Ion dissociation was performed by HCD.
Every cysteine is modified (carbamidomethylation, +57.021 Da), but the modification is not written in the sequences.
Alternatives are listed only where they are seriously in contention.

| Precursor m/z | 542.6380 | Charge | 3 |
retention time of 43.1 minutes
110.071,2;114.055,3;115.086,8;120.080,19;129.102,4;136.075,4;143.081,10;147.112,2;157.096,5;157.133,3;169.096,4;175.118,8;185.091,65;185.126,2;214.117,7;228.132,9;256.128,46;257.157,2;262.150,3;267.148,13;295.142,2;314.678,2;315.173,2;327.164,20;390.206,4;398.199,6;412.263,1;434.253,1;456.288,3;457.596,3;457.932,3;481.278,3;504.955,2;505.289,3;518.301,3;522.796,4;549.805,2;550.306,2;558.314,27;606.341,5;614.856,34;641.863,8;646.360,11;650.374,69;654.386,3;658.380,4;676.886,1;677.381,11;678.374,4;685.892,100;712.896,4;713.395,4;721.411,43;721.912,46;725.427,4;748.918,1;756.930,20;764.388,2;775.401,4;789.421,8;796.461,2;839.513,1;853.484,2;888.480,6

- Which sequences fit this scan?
  1. [+42.0106]-AAAAALARLEQKQSR: 0.99

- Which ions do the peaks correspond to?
  685.89,y12^2
650.37,y11^2
185.09,b2
721.91,y13^2 iso1
256.13,b3
721.41,y13^2
614.86,y10^2
558.31,y9^2
756.93,y14^2
327.16,b4
646.36,y5
677.38,y12-NH3^2
143.08,int. AA
228.13,a3
115.09,int. AA-CO
175.12,y1
641.86,y11-NH3^2
214.12,int. AAA
888.48,y7
398.20,b5
157.10,a2
606.34,y10-NH3^2
713.40,y13-NH3^2 iso1
712.90,y13-NH3^2
390.21,y3
522.80,y8^2
775.40,y6
457.93,y12^3 iso1
481.28,y13^3
518.30,y4
505.29,y14^3 iso1
457.60,y12^3
114.06,b1
262.15,y2
157.13,int. AL-CO
315.17,y5-NH3^2
550.31,y9-NH3^2 iso1
549.81,y9-NH3^2
314.68,y5-H2O^2
504.96,y14^3
185.13,int. AL
257.16,int. QK
412.26,int. ALAR
676.89,y12-H2O^2